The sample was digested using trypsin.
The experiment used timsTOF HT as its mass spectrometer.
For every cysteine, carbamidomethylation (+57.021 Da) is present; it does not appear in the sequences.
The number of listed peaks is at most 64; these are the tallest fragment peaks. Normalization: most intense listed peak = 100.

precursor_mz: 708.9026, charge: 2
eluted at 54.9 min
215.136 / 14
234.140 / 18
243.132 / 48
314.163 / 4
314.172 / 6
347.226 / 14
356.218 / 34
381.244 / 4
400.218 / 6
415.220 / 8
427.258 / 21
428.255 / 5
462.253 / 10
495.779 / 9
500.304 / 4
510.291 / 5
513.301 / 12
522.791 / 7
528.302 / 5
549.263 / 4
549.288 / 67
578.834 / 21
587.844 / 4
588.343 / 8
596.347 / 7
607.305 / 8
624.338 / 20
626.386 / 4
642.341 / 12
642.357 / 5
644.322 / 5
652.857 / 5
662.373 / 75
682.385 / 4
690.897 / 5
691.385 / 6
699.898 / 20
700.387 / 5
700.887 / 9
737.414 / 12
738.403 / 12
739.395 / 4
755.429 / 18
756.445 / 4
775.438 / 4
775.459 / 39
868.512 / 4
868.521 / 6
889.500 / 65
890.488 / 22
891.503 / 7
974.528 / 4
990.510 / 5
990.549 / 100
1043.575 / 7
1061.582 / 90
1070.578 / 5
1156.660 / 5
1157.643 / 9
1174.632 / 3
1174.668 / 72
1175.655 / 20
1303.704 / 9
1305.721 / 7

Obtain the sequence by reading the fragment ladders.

For the precursor at m/z 708.9026 in charge state 2+, the neutral mass is 1415.791 Da.

y fragments, read from the C-terminus, starting with one water and one proton (19.018):
y(n) 347.226: +328.208 = a stretch that the mass alone does not identify
y(n) 462.253: +115.027 = D
y(n) 549.288: +87.035 = S
y(n) 662.373: +113.085 = L/I
y(n) 775.459: +113.086 = L/I
y(n) 889.500: +114.041 = N
y(n) 990.549: +101.049 = T
y(n) 1061.582: +71.033 = A
y(n) 1174.668: +113.086 = L/I
y(n) 1303.704: +129.036 = E
From the final y ion to the whole peptide (MH+): 113.09 = L/I

b ladder, read from the N-terminal end, beginning with a proton (1.007):
b2 243.132: +242.125 = a gap that may be E + L/I, or K + N (this step gives no order)
b3 356.218: +113.086 = L/I
b4 427.258: +71.040 = A
b5 528.302: +101.044 = T
b6 642.341: +114.039 = N
b7 755.429: +113.088 = L/I
b8 868.512: +113.083 = L/I
b10 1070.578: +202.066 = a gap that may be A + M, or D + S (this step gives no order)
Step from the final b ion to the whole peptide (MH+ - H2O): 328.21 = a stretch that the mass alone does not identify

Partial sequence: LELATNLLSD[gap 328.208]. L stands for leucine or isoleucine, which have the same mass.

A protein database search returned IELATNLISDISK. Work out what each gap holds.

Gap 328.208 -> ISK (328.211)
Total: 1415.787 Da calculated, 1415.791 Da from the precursor.

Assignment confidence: confident, 99%
Fragment annotation: {"a2": 215.14, "b2": 243.13, "int ELA": 314.17, "y3": 347.23, "b3": 356.22, "int LATN": 400.22, "int ELAT": 415.22, "b4": 427.26, "y4": 462.25, "y9²⁺": 495.78, "a5": 500.30, "b5-H2O": 510.29, "y10-NH3²⁺": 522.79, "b5": 528.30, "y5": 549.29, "y11-H2O²⁺": 578.83, "y11²⁺": 587.84, "b6-H2O": 624.34, "b6": 642.34, "y6": 662.37, "parent-H2O²⁺": 699.90, "parent-NH3²⁺": 700.39, "b7-H2O": 737.41, "b7-NH3": 738.40, "b7": 755.43, "y7": 775.46, "b8": 868.51, "y8": 889.50, "y9": 990.55, "y10-H2O": 1043.58, "y10": 1061.58, "b10": 1070.58, "y11-H2O": 1156.66, "y11-NH3": 1157.64, "y11": 1174.67, "y12": 1303.70}